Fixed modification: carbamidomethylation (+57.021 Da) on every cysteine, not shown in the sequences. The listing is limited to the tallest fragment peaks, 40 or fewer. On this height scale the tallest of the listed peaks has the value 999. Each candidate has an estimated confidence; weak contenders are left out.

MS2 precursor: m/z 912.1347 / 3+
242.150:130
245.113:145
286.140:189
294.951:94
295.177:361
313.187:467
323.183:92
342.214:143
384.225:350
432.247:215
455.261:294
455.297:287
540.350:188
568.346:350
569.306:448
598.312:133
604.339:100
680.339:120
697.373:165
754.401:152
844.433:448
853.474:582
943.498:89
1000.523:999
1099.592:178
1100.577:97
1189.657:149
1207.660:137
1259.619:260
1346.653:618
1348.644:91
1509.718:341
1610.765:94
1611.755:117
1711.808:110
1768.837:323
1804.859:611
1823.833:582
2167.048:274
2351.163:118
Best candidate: [Acetyl]-AKAAAIGIDLGTTYSCVGVFQHGKVE [firm]
Modifications: acetylation on the N-terminus
Monoisotopic mass: 2733.3796 Da
Explained intensity: 76%
From protein: Heat shock 70 kDa protein 1A (HSPA1A, P0DMV8)
Position in protein: 2-27
Neutral mass: 2733.382 Da
Residues whose order the peaks leave open: A1-K2, G7-D9, F20-Q21, G23-E26
Peak assignments:
242.150:130 = b2
245.113:145 = unknown
286.140:189 = internal-GID
294.951:94 = unknown
295.177:361 = b3-H2O
313.187:467 = b3
323.183:92 = internal-HGK
342.214:143 = internal-KAAA
384.225:350 = b4
432.247:215 = y4
455.261:294 = b5
455.297:287 = unknown
540.350:188 = a6
568.346:350 = b6
569.306:448 = y5
598.312:133 = unknown
604.339:100 = b13-H2O++
680.339:120 = y6-NH3
697.373:165 = unknown
754.401:152 = unknown
844.433:448 = y7
853.474:582 = b9
943.498:89 = y8
1000.523:999 = y9
1099.592:178 = y10
1100.577:97 = unknown
1189.657:149 = unknown
1207.660:137 = b13-H2O
1259.619:260 = y11
1346.653:618 = y12
1348.644:91 = unknown
1509.718:341 = y13
1610.765:94 = y14
1611.755:117 = y14 13C
1711.808:110 = y15
1768.837:323 = y16
1804.859:611 = unknown
1823.833:582 = unknown
2167.048:274 = y20
2351.163:118 = y22

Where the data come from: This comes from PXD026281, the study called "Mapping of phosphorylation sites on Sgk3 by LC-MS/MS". In terms of species, the sample is from Homo sapiens. Experimental condition: strain: HEK 293T cells (expression host); material: purified recombinant Sgk3 protein; extract: GluC digest. Proteolysis was carried out with Glu-C. These spectra were measured on Q Exactive. Multiply charged fragments may be listed at their singly charged m/z, since the data were charge-deconvoluted.